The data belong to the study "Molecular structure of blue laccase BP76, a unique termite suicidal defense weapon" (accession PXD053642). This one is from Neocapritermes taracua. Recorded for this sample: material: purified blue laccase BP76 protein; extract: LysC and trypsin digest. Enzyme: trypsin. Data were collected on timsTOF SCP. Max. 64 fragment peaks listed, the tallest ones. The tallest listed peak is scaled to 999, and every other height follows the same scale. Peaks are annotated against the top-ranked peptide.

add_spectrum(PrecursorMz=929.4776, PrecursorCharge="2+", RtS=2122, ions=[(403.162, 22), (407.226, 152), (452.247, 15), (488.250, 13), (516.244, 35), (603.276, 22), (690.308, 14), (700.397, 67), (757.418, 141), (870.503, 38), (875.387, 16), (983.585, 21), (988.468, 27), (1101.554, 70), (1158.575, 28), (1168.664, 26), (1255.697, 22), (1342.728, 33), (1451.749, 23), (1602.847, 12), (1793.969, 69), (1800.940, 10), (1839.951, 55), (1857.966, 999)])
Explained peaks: 407.226 is y3 +PYK; 700.397 is y6 +PPV; 757.418 is y7 +G; 870.503 is y8 +I; 983.585 is y9 +L; 1168.664 is y11 +GQ; 1255.697 is y12 +S; 1342.728 is y13 +S; 1602.847 is y15 +M[Oxidation]L; 1800.940 is y17 +PT; 403.162 is b4; 516.244 is b5 +L; 603.276 is b6 +S; 690.308 is b7 +S; 875.387 is b9 +GQ; 988.468 is b10 +L; 1101.554 is b11 +I; 1158.575 is b12 +G; 1451.749 is b15 +PPV; 452.247 is b5-CH4SO; 488.250 is a5; 1857.966 is precursor
Sequence: GPTM[Oxidation]LSSGQLIGPPVPYK
Confidence in the match: 0.99
Runners-up: none in contention
Elemental formula: C84H136N20O25S
Calculated mass: 1856.9706 Da
Precursor mass error: -16.1 ppm
Matched intensity: 94%
Observed mass: 1856.941 Da
Order taken from the database: P2-T3, G8-Q9, P13-V15, P16-K18